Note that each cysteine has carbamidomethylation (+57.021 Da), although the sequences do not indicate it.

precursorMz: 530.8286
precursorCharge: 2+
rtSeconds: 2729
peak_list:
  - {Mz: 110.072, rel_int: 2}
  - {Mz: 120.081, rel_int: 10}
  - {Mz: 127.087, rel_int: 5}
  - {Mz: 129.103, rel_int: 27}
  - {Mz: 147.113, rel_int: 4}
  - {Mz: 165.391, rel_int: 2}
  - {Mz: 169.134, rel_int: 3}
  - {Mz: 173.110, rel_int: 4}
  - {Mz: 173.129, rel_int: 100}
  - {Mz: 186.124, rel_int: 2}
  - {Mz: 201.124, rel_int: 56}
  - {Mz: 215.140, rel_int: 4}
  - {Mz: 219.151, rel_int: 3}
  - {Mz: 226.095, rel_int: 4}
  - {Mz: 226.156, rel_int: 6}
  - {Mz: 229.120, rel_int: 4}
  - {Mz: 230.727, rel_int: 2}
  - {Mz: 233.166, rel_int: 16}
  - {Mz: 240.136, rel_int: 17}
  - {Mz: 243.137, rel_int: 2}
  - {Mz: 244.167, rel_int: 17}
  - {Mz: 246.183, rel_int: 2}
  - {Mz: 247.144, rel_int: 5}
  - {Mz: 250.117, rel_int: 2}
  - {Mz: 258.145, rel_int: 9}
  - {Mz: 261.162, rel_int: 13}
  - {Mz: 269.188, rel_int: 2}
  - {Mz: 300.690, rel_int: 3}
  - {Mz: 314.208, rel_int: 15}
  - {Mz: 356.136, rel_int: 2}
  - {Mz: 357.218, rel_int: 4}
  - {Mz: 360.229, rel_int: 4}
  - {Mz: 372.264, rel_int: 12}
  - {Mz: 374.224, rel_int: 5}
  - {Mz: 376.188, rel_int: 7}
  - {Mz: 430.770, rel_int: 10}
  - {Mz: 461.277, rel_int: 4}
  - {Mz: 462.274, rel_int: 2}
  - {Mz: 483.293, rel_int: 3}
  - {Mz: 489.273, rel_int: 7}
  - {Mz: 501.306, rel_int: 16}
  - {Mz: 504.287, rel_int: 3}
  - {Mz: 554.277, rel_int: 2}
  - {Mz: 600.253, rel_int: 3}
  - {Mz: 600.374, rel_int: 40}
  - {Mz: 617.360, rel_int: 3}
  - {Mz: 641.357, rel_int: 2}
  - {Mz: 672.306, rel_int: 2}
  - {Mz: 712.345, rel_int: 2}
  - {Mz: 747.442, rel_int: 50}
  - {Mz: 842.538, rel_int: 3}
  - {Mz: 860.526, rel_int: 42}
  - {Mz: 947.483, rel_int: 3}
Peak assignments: 120.08 -> F immonium, 129.10 -> y1-H2O, 147.11 -> y1, 173.13 -> a2, 201.12 -> b2, 219.15 -> internal FV-CO, 226.16 -> y2-H2O, 229.12 -> internal VE, 233.17 -> internal LF-CO, 240.14 -> internal EK-H2O, 244.17 -> y2, 247.14 -> internal FV, 258.15 -> internal EK, 261.16 -> internal LF, 300.69 -> y5^2+, 314.21 -> b3, 360.23 -> internal LFV, 372.26 -> y3, 374.22 -> y6^2+, 376.19 -> internal FVE, 430.77 -> y7^2+, 461.28 -> b4, 483.29 -> y4-H2O, 489.27 -> internal LFVE, 501.31 -> y4, 504.29 -> internal FVEK, 600.37 -> y5, 747.44 -> y6, 860.53 -> y7
Assignment: SILFVEKPK
Confidence: 0.99
Runners-up: none
Backbone bonds with an ion: 7 of 8
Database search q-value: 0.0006
Protein match: Myosin-binding protein C, slow-type isoform X1 (MYBPC1, A0A6J0U5T7)
Location: 108-116
Species: Pogona vitticeps
Stretches of unproven order: S1-I2

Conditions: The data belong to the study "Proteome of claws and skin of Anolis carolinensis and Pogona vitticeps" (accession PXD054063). Species in the dataset: Anolis carolinensis and Pogona vitticeps. Tissue lysed in urea/thiourea/CHAPSO/DTT at 70 °C, homogenized, reduced, alkylated, SP3 bead cleanup, trypsin/LysC digestion, SPE; nano-LC Ultimate 3000 with Orbitrap Exploris 480 and FAIMS. Recorded for this sample: material: back skin. The digesting enzyme was trypsin. Which instrument and fragmentation? Orbitrap Exploris 480 and HCD.